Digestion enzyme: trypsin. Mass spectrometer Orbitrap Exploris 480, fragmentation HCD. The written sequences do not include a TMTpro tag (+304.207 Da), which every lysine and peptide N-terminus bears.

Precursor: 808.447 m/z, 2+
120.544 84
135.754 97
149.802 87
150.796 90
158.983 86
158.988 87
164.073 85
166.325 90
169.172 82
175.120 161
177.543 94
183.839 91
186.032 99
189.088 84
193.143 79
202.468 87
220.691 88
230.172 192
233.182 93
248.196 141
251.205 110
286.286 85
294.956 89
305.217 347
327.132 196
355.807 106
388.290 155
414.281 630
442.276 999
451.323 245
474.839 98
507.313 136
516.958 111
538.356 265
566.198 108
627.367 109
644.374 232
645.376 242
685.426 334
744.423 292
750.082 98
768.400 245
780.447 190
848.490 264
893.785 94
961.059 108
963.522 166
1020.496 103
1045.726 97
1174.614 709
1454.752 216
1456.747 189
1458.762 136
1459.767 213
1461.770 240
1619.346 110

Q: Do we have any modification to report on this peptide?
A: None.

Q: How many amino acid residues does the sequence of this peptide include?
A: 8 amino acid residues.

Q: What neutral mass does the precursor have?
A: Subtract 1.00728 from the m/z and multiply the result by 2: 1614.879 Da.

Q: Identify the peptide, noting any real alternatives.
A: HPNDYFSK
Match confidence: very strong

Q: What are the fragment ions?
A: 442.276 (b1) | 1174.614 (y7) | 414.281 (a1) | 305.217 (cleaved tag) | 685.426 (y3) | 538.356 (y2) | 848.490 (y4) | 451.323 (y1) | 768.400 (b4) | 327.132 (int(PND)) | 963.522 (y5)

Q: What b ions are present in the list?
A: b1 and b4.